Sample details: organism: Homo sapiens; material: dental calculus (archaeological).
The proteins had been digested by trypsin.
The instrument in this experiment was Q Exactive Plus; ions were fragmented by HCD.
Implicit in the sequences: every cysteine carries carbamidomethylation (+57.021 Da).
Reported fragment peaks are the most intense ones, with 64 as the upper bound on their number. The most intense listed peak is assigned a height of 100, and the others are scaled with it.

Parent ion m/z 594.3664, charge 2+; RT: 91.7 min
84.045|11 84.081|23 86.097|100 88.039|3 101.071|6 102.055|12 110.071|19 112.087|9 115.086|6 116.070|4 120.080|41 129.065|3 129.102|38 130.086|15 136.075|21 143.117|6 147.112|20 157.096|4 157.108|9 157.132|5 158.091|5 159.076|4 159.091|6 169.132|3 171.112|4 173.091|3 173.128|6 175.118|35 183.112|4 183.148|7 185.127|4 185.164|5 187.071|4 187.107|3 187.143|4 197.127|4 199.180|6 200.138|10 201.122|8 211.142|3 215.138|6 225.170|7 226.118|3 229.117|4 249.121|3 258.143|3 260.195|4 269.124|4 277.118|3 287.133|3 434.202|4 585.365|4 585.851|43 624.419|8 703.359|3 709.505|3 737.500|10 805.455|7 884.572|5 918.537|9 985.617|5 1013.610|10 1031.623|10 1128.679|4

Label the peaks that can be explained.
175.118 = y(1) +R; 805.455 = y(7); 918.537 = y(8) +I; 1031.623 = y(9) +I; 624.419 = b(6); 737.500 = b(7) +L; 884.572 = b(8) +F; 1013.610 = b(9) +E; 157.108 = y(1)-H2O; 158.091 = y(1)-NH3; 287.133 = y(2)-NH3; 434.202 = y(3)-NH3; 709.505 = a(7); 985.617 = a(9); 585.365 = precursor-H2O²⁺; 585.851 = precursor-NH3²⁺; 101.071 = int. GA-CO; 129.065 = int. GA; 143.117 = int. IG-CO; 157.132 = int. AI-CO; 171.112 = int. IG; 185.127 = int. AI; 249.121 = int. FE-CO; 277.118 = int. FE; 84.045 = imm E-H2O; 86.097 = imm L/I; 102.055 = imm E; 112.087 = imm R-NH3; 120.080 = imm F

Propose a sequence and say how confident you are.
RIIGAILFER
Confidence: 99%

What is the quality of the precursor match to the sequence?
Calculation gives m/z 594.3666, hence an error of -0.3 ppm.

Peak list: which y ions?
y1, y7, y8 and y9.